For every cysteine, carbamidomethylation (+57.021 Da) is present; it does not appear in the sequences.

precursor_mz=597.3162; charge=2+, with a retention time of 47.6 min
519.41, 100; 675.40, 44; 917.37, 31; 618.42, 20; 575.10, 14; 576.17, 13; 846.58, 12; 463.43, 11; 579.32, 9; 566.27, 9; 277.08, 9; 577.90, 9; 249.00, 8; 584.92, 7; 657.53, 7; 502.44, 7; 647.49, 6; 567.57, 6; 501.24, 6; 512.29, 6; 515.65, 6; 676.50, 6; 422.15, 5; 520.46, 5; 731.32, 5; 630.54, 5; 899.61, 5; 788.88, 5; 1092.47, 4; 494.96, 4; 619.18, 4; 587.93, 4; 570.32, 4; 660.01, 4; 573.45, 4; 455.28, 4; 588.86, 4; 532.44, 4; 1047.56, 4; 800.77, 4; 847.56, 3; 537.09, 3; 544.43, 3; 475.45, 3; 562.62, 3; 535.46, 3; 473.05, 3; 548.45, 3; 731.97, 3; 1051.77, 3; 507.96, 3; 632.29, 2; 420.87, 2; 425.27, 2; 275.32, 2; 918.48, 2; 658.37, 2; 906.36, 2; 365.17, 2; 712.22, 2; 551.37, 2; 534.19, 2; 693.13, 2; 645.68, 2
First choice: YLADLVPM[Oxidation]QK (99%)
Modified residues: oxidation on M8
Precursor mass error: +1.4 ppm
Bonds covered: 8 of 9
Residues whose order the peaks leave open: Y1-L2
Fragment annotation:
y4 519.41
b6 675.40
y8 917.37
y5 618.42
y7 846.58
b4 463.43
b2 277.08
a2 249.00
y4-H2O 501.24
b6 iso1 676.50
y3 422.15
y4 iso1 520.46
y6 731.32
b9 1047.56
y7 iso1 847.56
y2 275.32
y8 iso1 918.48

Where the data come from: The origin of the sample is Oncorhynchus mykiss. The sample: material: egg; extract: 1% SDS lysate, in-gel trypsin digest. Proteins were cut into peptides with trypsin. Fragment spectra were generated by CID and measured on LTQ Orbitrap Elite. The fragment scans are low resolution (about ±0.5 m/z).